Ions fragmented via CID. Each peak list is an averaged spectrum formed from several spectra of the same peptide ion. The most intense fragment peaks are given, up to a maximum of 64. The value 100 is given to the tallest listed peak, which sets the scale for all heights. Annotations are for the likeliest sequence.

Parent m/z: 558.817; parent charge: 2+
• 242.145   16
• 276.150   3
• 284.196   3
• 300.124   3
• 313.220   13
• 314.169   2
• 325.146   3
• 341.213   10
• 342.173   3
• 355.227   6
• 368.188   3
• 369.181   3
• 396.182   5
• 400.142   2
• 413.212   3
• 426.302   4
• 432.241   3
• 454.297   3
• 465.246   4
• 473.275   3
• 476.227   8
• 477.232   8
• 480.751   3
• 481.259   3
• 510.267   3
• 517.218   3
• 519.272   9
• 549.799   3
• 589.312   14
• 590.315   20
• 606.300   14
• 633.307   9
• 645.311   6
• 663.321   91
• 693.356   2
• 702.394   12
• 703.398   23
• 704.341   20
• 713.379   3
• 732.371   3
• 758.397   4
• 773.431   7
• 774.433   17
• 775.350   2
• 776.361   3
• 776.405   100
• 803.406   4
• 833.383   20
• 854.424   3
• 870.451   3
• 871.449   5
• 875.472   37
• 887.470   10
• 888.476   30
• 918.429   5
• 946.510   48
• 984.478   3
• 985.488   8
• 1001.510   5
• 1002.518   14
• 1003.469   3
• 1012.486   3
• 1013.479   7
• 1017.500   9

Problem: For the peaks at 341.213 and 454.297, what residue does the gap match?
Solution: The observed gap, 113.084, agrees with the residue mass of leucine or isoleucine (L/I), 113.084.

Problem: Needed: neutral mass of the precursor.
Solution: Taking the proton mass 1.00728 off the m/z and then multiplying by 2 gives 1115.619 Da.

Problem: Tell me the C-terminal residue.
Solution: K, that is, lysine.

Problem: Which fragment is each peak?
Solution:
  432.24 y4
  519.27 y5
  606.30 y6
  663.32 y7
  776.41 y8
  875.47 y9
  946.51 y10
  242.15 b3
  341.21 b4
  454.30 b5
  871.45 b10
  645.31 y7-H2O
  758.40 y8-H2O
  465.25 y10-NH3++
  313.22 a4
  426.30 a5
  549.80 parent-H2O++
  284.20 internal AVL

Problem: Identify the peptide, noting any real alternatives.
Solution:
1. AVAVLGSSEGVK (confident)

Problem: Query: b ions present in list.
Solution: b3, b4, b5 and b10.

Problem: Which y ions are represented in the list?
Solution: y4, y5, y6, y7, y8, y9 and y10.

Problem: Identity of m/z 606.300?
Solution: The m/z 606.300 peak is y6, meaning the last 6 residues (SSEGVK), charge 1+.